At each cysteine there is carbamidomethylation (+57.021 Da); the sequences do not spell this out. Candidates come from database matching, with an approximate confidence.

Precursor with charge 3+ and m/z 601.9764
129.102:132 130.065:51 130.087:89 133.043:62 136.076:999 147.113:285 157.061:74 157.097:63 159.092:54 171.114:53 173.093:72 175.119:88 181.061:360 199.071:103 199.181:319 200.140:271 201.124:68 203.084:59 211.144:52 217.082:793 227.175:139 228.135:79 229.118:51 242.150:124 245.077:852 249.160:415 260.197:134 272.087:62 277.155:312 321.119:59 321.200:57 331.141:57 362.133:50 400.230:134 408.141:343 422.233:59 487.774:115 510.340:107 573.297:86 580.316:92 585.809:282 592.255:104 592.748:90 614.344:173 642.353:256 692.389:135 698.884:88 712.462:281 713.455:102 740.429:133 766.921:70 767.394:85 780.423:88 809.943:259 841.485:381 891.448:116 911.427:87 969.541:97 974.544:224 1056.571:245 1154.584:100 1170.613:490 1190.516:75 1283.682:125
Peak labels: 129.102 = y1-H2O, 130.087 = y1-NH3, 136.076 = Imm-Y, 147.113 = y1, 199.181 = int. LI-CO, 200.140 = int. IN-CO, 217.082 = a2, 227.175 = int. LI, 228.135 = int. IN, 245.077 = b2, 249.160 = int. YL-CO, 260.197 = y2, 277.155 = int. YL, 408.141 = b3, 510.340 = y4, 585.809 = y10^2, 642.353 = y11^2, 698.884 = y12^2, 740.429 = y6, 780.423 = y13^2, 841.485 = y7, 969.541 = y8, 1056.571 = y9, 1170.613 = y10, 1283.682 = y11
Peptide: DEYLINSQTTEHIIK
Certainty: 0.99
Runners-up: n/a
Calculated monoisotopic mass: 1802.9050 Da | Precursor mass error: +1.3 ppm | Share of listed intensity explained: 65% | Backbone bonds with an ion: 11 of 14 | Taxon: Mus musculus

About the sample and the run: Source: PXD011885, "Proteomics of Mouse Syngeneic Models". Sample origin: Mus musculus. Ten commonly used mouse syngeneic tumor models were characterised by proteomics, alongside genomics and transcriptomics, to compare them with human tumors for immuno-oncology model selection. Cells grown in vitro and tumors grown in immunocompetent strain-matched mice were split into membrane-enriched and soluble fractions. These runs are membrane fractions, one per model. Conditions of this sample: strain: EMT6; tumor type: breast cancer; extract: membrane-enriched fraction. Protein digestion was performed with trypsin. Instrument = Q Exactive; fragmentation = HCD.